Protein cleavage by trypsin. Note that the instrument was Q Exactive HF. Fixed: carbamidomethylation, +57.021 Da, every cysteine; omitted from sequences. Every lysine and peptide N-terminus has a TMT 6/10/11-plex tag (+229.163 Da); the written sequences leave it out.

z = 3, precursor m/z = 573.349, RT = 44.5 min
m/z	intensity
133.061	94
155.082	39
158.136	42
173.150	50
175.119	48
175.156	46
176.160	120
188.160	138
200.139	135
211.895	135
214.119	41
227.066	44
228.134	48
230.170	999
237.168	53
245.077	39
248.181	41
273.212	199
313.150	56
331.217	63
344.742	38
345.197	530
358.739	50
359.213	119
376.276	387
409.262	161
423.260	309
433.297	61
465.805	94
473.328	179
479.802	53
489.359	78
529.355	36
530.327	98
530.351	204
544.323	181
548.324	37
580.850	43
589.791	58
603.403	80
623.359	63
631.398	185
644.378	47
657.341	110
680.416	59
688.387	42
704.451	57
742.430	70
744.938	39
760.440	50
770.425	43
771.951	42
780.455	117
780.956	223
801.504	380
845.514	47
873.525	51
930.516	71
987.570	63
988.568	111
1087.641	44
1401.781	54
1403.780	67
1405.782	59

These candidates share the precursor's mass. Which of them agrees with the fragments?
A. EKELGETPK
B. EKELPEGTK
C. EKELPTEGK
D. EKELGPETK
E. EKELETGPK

Option E, EKELETGPK. Looking at matched b and y ions, we get 12 for A, 9 for B, 10 for C, 9 for D and 16 for E.

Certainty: confident, 99%
Fragment matches: 230.170 = whole tag, 376.276 = y1, 423.260 = b3^2, 530.351 = y3, 631.398 = y4, 544.323 = b5^2, 473.328 = y2, 359.213 = b1, 742.430 = y5-18, 623.359 = b7^2, 331.217 = a1, 680.416 = y8^2, 237.168 = y2^2, 479.802 = b4^2, 873.525 = y6, 358.739 = b2^2, 760.440 = y5, 845.514 = b3, 1087.641 = b5